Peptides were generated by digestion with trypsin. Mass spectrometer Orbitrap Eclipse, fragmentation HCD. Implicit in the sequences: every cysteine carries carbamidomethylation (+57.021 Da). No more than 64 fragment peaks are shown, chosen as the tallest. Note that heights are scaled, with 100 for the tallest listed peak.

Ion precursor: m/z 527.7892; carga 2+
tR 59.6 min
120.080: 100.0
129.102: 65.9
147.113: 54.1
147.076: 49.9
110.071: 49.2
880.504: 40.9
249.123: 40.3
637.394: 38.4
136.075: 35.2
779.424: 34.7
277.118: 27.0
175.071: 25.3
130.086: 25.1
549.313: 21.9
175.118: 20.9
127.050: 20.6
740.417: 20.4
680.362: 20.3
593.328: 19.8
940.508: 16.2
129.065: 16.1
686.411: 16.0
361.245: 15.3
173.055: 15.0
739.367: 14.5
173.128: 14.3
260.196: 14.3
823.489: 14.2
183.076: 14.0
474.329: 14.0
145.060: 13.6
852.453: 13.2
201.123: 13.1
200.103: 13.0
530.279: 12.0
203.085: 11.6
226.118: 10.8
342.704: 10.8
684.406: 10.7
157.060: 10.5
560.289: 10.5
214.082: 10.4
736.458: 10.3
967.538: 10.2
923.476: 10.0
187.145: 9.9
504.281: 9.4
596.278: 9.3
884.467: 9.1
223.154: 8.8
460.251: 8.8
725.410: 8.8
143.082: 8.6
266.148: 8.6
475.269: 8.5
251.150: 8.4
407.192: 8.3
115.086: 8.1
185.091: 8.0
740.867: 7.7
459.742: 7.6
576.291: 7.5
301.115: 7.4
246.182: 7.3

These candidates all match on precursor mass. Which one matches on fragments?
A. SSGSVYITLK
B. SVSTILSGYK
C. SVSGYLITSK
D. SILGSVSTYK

A

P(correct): 99%
Peak identities: y1-H2O 129.102 | y1 147.113 | a2 147.076 | y8 880.504 | y5 637.394 | immonium Y 136.075 | b2 175.071 | y1-NH3 130.086 | y3 361.245 | y2 260.196 | y7 823.489 | y4 474.329 | b2-H2O 157.060 | b3-H2O 214.082 | y6 736.458 | y9 967.538 | y9-H2O++ 475.269 | int(GSVY) 407.192 | b4-H2O 301.115